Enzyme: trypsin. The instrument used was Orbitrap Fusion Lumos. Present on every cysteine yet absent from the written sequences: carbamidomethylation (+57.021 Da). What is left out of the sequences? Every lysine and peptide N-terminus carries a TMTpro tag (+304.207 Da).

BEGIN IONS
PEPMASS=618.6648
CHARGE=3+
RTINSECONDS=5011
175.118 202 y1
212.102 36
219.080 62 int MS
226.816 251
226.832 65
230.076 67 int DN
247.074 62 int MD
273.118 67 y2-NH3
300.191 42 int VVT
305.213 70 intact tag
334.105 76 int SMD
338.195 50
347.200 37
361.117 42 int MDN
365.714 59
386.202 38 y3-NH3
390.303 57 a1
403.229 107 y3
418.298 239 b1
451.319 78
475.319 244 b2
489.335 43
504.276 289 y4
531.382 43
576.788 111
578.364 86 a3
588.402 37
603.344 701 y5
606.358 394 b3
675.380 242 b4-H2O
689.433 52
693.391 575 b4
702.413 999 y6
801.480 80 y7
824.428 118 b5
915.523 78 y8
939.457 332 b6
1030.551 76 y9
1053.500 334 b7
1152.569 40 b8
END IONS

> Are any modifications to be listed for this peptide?
Negative.

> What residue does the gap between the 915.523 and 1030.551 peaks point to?
Spacing 115.028 -> aspartate (D), residue mass 115.027.

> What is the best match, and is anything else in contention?
LGMSMDNVVVTLDR
Probability correct: 99%

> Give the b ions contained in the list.
b1, b2, b3, b4, b5, b6, b7 and b8.

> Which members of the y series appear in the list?
y1, y3, y4, y5, y6, y7, y8 and y9.

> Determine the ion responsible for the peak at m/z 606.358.
The m/z 606.358 peak is b3, meaning the first 3 residues (LGM), charge 1+.

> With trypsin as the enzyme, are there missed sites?
It has none.